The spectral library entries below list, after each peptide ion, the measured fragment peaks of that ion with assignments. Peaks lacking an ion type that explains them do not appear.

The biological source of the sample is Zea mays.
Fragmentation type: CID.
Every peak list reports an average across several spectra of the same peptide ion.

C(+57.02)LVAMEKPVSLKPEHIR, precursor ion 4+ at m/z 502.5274
246.1223	191	a2+
274.1152	70	b2+
284.1535	103	internal-PVS
364.1573	31	internal-PEH
373.1850	55	b3+
390.2277	64	y6++
397.2393	57	internal-PVSL
412.2458	12	internal-KPVS
425.2549	146	y3+
444.2219	64	b4+
490.2774	76	y8++
539.8112	34	y9++
540.3102	34	y9++ 13C
545.6371	52	y14+++
554.2934	108	y4+
579.8260	46	y10-NH3++
588.3392	202	y10++
622.3850	25	internal-PVSLKP
634.3221	98	y5-NH3+
651.3478	999	y5+
652.3859	86	y11++
716.9020	41	y12++
761.4206	25	y6-H2O+
779.4437	201	y6+
782.4383	55	y13++
782.9277	30	y13++ 13C
817.9379	59	y14++
892.5246	76	y7+
979.5551	193	y8+
1078.6191	47	y9+
1175.6729	91	y10+
1176.6840	91	y10+ 13C
Posterior probability: 0.99